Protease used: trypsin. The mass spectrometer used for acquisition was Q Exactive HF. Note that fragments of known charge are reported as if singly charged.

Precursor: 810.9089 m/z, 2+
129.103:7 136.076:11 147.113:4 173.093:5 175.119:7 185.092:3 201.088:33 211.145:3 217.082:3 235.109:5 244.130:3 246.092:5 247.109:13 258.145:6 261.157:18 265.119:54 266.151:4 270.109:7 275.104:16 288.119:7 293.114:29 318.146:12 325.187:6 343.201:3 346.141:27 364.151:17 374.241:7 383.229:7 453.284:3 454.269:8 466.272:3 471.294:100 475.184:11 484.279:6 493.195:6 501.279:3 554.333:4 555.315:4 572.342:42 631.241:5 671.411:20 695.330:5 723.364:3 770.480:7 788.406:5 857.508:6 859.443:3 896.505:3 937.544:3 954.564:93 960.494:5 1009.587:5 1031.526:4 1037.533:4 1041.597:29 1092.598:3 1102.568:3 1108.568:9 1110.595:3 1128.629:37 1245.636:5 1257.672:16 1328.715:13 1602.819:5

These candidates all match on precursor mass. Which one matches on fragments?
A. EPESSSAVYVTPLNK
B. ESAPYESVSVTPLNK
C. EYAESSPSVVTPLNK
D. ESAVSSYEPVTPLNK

The answer is C. Count of matched b and y ions: 6 for A, 9 for B, 16 for C and 8 for D.

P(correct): 0.99
Matched peaks: 147.113 (y1); 261.157 (y2); 374.241 (y3); 471.294 (y4); 572.342 (y5); 671.411 (y6); 770.480 (y7); 857.508 (y8); 954.564 (y9); 1041.597 (y10); 1128.629 (y11); 1257.672 (y12); 1328.715 (y13); 293.114 (b2); 364.151 (b3); 493.195 (b4); 129.103 (y1-H2O); 244.130 (y2-NH3); 453.284 (y4-H2O); 454.269 (y4-NH3); 554.333 (y5-H2O); 555.315 (y5-NH3); 937.544 (y9-NH3); 275.104 (b2-H2O); 346.141 (b3-H2O); 475.184 (b4-H2O); 265.119 (a2); 173.093 (int AE-CO); 185.092 (int SP); 201.088 (int AE); 211.145 (int PL); 217.082 (int ES); 235.109 (int YA); 270.109 (int AES-H2O); 288.119 (int AES); 325.187 (int PLN); 383.229 (int PSVV); 484.279 (int PSVVT); 136.076 (immonium Y)